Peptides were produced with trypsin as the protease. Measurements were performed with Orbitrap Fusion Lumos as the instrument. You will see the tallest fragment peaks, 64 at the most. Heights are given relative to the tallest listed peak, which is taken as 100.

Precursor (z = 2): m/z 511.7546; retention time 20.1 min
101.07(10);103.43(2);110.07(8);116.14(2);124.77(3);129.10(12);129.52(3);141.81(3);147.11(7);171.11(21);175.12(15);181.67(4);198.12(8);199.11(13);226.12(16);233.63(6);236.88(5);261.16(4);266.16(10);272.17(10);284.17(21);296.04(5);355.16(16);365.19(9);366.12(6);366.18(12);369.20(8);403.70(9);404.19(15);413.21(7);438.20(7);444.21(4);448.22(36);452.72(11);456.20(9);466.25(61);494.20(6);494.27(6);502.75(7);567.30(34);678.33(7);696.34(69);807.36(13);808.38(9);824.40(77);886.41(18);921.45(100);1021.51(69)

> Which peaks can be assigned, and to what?
y1 +R at 175.12; y3 +GH at 369.20; y4 +P at 466.25; y4²⁺ at 233.63; y5 +T at 567.30; y6 +E at 696.34; y7 +Q at 824.40; y8 +P at 921.45; b2 +TP at 199.11; b4 +QE at 456.20; y6-H2O at 678.33; y7-H2O²⁺ at 403.70; y7-NH3²⁺ at 404.19; y8-NH3²⁺ at 452.72; b4-H2O at 438.20; a2 at 171.11; parent-H2O²⁺ at 502.75; int(PQ-CO) at 198.12; int(PQ) at 226.12; int(PQE) at 355.16; Q immonium at 101.07; H immonium at 110.07

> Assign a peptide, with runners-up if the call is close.
TPQETPGHR
How sure: high

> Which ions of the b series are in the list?
b2 and b4.

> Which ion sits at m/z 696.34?
m/z: 696.34 | Ion: y6 | Description: the last 6 residues (ETPGHR), charge 1+